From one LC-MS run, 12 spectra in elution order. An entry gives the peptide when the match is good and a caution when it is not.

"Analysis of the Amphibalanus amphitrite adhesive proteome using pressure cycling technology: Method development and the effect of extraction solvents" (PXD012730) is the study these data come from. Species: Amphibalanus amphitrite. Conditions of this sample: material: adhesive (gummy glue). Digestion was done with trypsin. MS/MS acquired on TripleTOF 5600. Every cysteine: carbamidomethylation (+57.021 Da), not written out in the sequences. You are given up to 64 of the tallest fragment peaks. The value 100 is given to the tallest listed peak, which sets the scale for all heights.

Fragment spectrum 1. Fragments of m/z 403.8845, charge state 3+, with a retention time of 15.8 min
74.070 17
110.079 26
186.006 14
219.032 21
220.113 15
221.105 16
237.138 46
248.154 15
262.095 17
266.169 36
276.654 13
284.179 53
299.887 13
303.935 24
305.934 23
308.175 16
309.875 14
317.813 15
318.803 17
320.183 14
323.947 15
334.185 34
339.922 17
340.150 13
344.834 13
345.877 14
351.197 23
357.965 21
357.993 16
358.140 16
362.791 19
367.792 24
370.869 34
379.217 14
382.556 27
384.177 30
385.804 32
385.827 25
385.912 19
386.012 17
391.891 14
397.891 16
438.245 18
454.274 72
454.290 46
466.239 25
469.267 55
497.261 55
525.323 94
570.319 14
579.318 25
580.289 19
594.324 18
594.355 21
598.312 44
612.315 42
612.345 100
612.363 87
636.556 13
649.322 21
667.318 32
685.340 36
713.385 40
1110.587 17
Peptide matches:
1) VHM[+15.9949]ITSAGLHK | 99%
Assignments:
237.138,b2
266.169,y2-H2O
284.179,y2
308.175,int. GLH
370.869,y10+++
379.217,int. AGLH
382.556,precursor-CH4SO+++
384.177,b3
397.891,precursor-H2O+++
454.274,y4
469.267,a4
497.261,b4
525.323,y5
570.319,a5
580.289,b5-H2O
594.355,y6-H2O
598.312,b5
612.345,y6
685.340,b6
1110.587,y10

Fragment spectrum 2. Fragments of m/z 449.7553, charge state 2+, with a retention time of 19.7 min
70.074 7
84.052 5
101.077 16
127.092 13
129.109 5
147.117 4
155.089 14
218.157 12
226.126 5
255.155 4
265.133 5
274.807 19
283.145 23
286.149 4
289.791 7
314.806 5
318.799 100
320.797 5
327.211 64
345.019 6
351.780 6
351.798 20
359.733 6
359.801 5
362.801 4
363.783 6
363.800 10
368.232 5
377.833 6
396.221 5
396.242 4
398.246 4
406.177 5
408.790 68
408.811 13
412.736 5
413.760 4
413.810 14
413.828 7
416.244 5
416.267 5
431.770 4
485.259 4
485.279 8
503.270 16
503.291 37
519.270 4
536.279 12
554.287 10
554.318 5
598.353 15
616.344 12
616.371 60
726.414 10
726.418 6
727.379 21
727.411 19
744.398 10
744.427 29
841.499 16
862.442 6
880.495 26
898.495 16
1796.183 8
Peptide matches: unknown

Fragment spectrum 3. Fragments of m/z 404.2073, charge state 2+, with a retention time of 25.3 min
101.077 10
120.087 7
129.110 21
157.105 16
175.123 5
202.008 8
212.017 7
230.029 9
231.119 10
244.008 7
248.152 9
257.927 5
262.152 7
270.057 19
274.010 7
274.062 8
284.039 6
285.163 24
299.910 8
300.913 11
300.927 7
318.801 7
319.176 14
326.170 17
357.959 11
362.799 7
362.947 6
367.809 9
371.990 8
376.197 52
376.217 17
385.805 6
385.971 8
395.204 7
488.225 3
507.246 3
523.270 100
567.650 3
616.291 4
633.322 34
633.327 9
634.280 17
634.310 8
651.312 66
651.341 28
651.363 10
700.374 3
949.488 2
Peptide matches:
1) GVQFGGSR | 95%
Assignments:
157.105,b2
175.123,y1
262.152,y2
285.163,b3
319.176,y3
326.170,y6++
376.197,y4
395.204,precursor-H2O++
523.270,y5
616.291,b7-NH3
633.322,b7
634.280,y6-NH3
651.312,y6

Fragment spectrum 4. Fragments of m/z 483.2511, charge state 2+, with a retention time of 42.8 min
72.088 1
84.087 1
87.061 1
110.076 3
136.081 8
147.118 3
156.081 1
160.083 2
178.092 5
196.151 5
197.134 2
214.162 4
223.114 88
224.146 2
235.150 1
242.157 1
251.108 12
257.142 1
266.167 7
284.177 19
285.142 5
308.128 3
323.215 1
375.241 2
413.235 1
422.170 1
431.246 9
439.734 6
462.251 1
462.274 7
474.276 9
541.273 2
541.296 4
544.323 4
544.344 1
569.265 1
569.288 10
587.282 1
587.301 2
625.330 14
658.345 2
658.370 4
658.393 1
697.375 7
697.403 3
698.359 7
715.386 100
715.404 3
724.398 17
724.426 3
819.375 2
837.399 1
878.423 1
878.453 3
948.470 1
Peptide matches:
1) SYGNLFHK | 99%
Assignments:
147.118,y1
223.114,a2
251.108,b2
257.142,int. FH-CO
266.167,y2-H2O
284.177,y2
285.142,int. FH
308.128,b3
413.235,y3-H2O
422.170,b4
431.246,y3
439.734,y7++
544.323,y4
658.370,y5
698.359,y6-NH3
715.386,y6
819.375,b7
878.453,y7

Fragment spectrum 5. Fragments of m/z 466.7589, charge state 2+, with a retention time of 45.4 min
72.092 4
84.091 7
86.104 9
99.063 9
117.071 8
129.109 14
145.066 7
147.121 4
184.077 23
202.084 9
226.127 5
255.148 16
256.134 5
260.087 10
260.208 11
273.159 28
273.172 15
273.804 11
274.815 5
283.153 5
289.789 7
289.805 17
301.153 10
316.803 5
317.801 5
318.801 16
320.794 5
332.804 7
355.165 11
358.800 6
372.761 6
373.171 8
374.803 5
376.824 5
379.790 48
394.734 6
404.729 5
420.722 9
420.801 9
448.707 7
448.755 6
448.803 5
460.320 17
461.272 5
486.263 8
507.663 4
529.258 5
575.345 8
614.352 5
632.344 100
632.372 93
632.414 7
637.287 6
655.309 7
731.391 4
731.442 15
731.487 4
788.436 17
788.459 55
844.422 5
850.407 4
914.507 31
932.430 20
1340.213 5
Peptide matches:
1) GSGVGDSLLK | 90%
Assignments:
117.071,a2
145.066,b2
184.077,b3-H2O
202.084,b3
260.087,int. GDS
273.159,a4
301.153,b4
373.171,int. GDSL
394.734,y8++
460.320,y4
575.345,y5
614.352,y6-H2O
632.372,y6
655.309,b8-H2O
731.442,y7
788.459,y8

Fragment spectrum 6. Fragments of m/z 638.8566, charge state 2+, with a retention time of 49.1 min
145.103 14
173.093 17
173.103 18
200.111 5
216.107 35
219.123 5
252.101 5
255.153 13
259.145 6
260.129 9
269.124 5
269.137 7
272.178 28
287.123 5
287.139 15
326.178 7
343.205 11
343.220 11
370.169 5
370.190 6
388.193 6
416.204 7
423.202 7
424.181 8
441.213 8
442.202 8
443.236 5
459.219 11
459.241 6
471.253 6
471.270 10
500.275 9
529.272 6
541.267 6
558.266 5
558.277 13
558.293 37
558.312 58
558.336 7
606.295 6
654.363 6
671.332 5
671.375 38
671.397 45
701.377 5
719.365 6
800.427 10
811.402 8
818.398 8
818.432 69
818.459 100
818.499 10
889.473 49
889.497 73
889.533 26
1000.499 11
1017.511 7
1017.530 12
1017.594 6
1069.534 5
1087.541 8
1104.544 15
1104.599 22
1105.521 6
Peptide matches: no reliable match

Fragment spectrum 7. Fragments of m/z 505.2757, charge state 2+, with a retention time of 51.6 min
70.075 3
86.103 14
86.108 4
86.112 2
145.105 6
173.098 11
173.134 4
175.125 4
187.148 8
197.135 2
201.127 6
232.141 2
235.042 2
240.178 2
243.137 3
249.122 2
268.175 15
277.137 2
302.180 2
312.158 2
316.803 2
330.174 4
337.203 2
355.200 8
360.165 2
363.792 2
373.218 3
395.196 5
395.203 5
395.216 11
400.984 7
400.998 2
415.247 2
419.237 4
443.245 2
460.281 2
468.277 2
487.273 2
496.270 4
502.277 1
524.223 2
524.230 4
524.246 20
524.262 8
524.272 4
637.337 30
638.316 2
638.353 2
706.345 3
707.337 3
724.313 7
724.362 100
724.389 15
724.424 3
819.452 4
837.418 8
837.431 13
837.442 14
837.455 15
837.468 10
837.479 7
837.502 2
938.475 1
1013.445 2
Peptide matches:
1) ATISLEYGR | 99%
Assignments:
173.098,b2
175.125,y1
201.127,int. IS
232.141,y2
243.137,int. LE
268.175,b3-H2O
355.200,b4-H2O
373.218,b4
395.203,y3
419.237,y7++
443.245,int. ISLE
468.277,b5-H2O
496.270,precursor-H2O++
524.246,y4
637.337,y5
706.345,y6-H2O
707.337,y6-NH3
724.362,y6
819.452,y7-H2O
837.442,y7
938.475,y8

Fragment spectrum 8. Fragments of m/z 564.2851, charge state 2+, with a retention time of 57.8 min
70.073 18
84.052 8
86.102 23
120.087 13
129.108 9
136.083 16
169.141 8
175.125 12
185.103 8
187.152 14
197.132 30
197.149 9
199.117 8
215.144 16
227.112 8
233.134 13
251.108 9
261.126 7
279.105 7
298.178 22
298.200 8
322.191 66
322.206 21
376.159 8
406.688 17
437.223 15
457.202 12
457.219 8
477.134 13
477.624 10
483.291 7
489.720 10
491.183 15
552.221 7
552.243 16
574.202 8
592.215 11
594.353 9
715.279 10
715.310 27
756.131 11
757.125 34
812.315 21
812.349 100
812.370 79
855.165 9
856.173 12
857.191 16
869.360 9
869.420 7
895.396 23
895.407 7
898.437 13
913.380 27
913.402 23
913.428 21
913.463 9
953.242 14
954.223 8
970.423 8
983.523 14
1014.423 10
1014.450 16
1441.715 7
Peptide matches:
1) ITTPYDDFR | 99%
Assignments:
175.125,y1
187.152,a2
197.132,b2-H2O
215.144,b2
298.178,b3-H2O
322.191,y2
376.159,int. PYD
406.688,y6++
437.223,y3
457.202,y7++
491.183,int. PYDD
552.243,y4
715.310,y5
812.349,y6
895.396,y7-H2O
913.402,y7
1014.450,y8

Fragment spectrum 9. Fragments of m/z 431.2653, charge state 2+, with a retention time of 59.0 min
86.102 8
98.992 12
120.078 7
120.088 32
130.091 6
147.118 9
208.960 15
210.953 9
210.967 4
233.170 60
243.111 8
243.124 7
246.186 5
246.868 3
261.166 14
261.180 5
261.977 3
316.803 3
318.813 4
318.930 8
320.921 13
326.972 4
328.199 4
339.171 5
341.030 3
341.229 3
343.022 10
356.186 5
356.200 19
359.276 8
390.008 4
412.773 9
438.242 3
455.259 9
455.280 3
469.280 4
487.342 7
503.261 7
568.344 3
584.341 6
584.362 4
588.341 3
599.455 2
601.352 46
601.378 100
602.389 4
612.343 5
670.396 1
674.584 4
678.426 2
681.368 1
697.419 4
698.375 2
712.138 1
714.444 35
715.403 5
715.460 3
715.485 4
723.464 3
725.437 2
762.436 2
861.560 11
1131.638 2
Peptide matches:
1) FLNQLVK | 95%
Assignments:
120.078,imm(F)
130.091,y1-NH3
147.118,y1
233.170,a2
243.111,int. NQ
246.186,y2
261.166,b2
341.229,int. QLV
356.200,int. LNQ
359.276,y3
469.280,int. LNQL
487.342,y4
503.261,b4
584.341,y5-NH3
601.378,y5
602.389,y5 isotope
697.419,b6-H2O
698.375,b6-NH3
714.444,y6
715.403,b6

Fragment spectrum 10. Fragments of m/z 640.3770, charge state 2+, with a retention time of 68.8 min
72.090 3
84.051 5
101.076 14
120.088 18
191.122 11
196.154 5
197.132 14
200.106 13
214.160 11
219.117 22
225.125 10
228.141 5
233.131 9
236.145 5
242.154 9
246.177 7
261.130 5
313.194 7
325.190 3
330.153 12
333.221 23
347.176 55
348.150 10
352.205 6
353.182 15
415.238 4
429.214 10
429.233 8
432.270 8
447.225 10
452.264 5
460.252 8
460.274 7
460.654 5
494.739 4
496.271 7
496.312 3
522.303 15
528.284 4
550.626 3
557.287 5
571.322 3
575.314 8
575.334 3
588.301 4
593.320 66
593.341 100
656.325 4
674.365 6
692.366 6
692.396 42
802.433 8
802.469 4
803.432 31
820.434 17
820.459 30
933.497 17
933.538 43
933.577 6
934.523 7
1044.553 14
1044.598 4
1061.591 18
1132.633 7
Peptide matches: no peptide assigned

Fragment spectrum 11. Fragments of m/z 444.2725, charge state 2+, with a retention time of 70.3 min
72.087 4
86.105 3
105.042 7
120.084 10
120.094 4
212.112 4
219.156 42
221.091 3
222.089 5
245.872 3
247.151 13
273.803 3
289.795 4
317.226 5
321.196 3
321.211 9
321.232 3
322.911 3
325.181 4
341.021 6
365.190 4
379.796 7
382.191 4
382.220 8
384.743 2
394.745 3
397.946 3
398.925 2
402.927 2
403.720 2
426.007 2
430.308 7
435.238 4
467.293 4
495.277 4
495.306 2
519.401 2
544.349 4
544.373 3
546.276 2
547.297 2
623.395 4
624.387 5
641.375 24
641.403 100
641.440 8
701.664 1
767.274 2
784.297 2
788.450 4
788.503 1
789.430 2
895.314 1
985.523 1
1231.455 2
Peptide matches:
1) VFPNLGIK | 85%
Assignments:
120.084,imm(F)
219.156,a2
247.151,b2
317.226,y3
321.196,y6++
394.745,y7++
430.308,y4
544.349,y5
624.387,y6-NH3
641.403,y6
788.450,y7

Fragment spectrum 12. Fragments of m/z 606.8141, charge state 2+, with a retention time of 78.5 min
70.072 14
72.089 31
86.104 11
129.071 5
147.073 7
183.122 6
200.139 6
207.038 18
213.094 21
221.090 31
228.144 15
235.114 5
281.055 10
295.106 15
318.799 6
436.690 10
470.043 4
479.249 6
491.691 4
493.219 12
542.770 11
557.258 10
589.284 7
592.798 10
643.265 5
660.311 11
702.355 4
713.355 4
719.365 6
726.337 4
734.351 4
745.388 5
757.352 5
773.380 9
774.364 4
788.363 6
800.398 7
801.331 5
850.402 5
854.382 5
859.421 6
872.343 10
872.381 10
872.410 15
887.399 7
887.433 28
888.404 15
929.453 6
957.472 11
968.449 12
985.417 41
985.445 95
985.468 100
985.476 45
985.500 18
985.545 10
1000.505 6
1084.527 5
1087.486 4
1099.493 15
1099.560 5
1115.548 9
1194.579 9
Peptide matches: unassigned